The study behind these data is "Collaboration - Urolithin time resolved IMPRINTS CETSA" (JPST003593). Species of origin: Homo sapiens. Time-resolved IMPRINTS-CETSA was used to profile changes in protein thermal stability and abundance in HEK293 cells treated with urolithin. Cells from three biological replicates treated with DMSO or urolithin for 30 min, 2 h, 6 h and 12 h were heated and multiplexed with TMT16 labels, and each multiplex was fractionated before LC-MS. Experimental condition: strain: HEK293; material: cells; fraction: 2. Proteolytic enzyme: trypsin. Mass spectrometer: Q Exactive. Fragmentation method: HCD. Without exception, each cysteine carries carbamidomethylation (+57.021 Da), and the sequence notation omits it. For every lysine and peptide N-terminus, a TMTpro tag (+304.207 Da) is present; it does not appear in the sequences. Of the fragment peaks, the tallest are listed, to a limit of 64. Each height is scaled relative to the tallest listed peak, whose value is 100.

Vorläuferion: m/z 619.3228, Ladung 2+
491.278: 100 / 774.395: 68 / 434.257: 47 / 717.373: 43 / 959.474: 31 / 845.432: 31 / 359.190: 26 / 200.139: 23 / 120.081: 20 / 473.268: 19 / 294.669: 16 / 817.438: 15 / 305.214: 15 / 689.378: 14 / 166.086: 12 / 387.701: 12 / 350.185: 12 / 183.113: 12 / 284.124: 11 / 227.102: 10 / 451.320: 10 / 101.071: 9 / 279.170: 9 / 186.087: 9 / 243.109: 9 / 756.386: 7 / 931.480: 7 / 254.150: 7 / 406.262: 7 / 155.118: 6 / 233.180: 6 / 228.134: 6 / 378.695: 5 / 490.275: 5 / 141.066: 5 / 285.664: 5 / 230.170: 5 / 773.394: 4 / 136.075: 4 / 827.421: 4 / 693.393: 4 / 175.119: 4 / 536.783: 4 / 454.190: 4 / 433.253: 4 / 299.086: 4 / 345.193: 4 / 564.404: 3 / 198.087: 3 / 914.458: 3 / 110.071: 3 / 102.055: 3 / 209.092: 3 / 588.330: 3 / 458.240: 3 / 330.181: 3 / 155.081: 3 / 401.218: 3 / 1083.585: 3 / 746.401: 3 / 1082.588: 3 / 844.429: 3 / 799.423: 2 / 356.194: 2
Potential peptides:
#1 EGPEGANLF, 99%
Chemical formula: C49[13C]7H85N11[15N]2O18; Calculated mass: 1236.6311 Da; Precursor mass error: -0.0 ppm; Peptide ends: one end was not made by the enzyme; Order not shown by the fragments: none
Explained peaks:
ion	m/z
b2	491.278
b5	774.395
b1	434.257
b4	717.373
b7	959.474
b6	845.432
int(NL-28)	200.139
imm(F)	120.081
b2-18	473.268
a6	817.438
cleaved tag	305.214
a4	689.378
y1	166.086
int(GPE)	284.124
int(PE)	227.102
y2	279.170
int(AN)	186.087
int(GAN)	243.109
b5-18	756.386
a7	931.480
a1	406.262
int(NL)	228.134
b6-18	827.421
imm(E)	102.055
int(PE-18)	209.092
b3	588.330
int(GP)	155.081
a5	746.401
int(GANL)	356.194